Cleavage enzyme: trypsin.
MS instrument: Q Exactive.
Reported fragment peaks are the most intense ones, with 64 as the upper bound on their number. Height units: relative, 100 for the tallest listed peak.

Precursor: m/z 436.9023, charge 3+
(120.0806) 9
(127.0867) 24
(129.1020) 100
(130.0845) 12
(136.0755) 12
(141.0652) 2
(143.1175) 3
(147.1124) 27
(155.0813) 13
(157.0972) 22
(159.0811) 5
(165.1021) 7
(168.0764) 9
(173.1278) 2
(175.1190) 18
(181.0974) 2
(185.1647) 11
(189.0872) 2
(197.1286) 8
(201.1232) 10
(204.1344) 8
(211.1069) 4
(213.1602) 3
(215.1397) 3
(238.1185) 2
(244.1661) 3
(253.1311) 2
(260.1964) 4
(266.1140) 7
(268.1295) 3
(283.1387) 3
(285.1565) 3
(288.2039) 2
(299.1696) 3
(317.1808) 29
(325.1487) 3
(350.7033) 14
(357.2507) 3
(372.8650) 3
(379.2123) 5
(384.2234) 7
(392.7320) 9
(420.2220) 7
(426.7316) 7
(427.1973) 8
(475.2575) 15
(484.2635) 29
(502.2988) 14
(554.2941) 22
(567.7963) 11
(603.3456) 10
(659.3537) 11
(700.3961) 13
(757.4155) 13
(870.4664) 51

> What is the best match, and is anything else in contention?
GVQGPP[Oxidation]GPTGKP[Oxidation]GK
Confidence: high, 90%
Also possible: none close

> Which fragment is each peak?
127.0867 internal GP-28
129.1020 a(2)
130.0845 y(1)-17
147.1124 y(1)
155.0813 internal GP
157.0972 b(2)
204.1344 y(2)
211.1069 internal PP[Oxidation]
268.1295 b(3)-17
283.1387 internal QGP
285.1565 b(3)
299.1696 y(3)-18
317.1808 y(3)
325.1487 b(4)-17
350.7033 y(7)^2
379.2123 y(8)^2
384.2234 internal PTGK
426.7316 y(9)-18^2
475.2575 y(10)-18^2
484.2635 y(10)^2
502.2988 y(5)
554.2941 internal P[Oxidation]GPTGK
567.7963 y(12)-18^2
603.3456 y(6)
700.3961 y(7)
757.4155 y(8)
870.4664 y(9)

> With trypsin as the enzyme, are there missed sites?
It has none.